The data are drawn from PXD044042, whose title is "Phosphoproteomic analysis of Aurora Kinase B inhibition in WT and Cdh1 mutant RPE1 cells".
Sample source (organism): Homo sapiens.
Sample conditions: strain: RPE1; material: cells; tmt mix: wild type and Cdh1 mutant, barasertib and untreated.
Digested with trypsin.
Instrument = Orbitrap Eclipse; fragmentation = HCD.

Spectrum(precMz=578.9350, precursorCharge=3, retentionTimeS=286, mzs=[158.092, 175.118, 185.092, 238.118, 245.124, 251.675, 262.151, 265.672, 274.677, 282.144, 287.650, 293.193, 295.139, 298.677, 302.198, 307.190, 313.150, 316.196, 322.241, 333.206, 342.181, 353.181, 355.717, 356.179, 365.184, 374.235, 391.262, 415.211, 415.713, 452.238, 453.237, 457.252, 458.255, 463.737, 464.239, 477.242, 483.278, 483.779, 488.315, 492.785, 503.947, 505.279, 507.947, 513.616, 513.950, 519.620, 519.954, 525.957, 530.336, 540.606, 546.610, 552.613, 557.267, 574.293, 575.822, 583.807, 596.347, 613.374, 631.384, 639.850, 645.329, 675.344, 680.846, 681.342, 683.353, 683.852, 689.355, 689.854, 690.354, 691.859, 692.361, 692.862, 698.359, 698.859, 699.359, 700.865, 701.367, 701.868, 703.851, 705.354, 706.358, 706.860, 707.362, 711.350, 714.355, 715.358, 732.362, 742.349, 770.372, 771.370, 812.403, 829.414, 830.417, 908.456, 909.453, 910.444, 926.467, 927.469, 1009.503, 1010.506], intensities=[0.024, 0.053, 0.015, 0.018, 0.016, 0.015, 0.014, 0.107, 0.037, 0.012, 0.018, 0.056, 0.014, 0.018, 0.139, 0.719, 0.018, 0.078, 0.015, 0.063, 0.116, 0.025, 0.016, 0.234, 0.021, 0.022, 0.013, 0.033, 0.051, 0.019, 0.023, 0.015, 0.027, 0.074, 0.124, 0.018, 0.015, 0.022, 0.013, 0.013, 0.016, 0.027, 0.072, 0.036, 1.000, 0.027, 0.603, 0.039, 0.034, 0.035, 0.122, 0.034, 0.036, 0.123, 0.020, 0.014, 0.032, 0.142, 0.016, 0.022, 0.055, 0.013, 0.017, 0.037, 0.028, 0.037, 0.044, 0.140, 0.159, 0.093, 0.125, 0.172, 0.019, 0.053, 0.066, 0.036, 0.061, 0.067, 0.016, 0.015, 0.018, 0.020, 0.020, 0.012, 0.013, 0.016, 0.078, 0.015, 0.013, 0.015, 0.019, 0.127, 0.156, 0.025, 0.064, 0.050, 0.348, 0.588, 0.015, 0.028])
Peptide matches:
1. [+304.2071]-S[+79.9663]RT[+79.9663]PPSAPSQSR (prob. 99%)
Elemental formula: C59[13C]7H114N20[15N]2O28P2
Precursor mass error: +0.5 ppm
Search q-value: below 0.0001
Protein match: Serine/arginine repetitive matrix protein 2 (SRRM2, Q9UQ35)
Residues: 2407-2418
Protein's organism: Homo sapiens
Precursor neutral mass: 1733.783 Da
Peak annotations:
| m/z | ion |
|---|---|
| 158.092 | y1-NH3+ |
| 175.118 | y1+ |
| 245.124 | y2-NH3+ |
| 262.151 | y2+ |
| 265.672 | b2-H3PO4++ |
| 282.144 | int PPS |
| 287.650 | y5++ |
| 295.139 | int PSQ-H2O |
| 313.150 | int PSQ |
| 353.181 | int PPSA |
| 356.179 | b3-H3PO4++ |
| 415.211 | y8++ |
| 463.737 | y9++ |
| 477.242 | y4+ |
| 530.336 | b2-H3PO4+ |
| 557.267 | y5-NH3+ |
| 574.293 | y5+ |
| 645.329 | y6+ |
| 711.350 | b3-H3PO4+ |
| 714.355 | y7-H2O+ |
| 732.362 | y7+ |
| 829.414 | y8+ |
| 908.456 | y9-H2O+ |
| 926.467 | y9+ |
| 1009.503 | y10-H3PO4+ |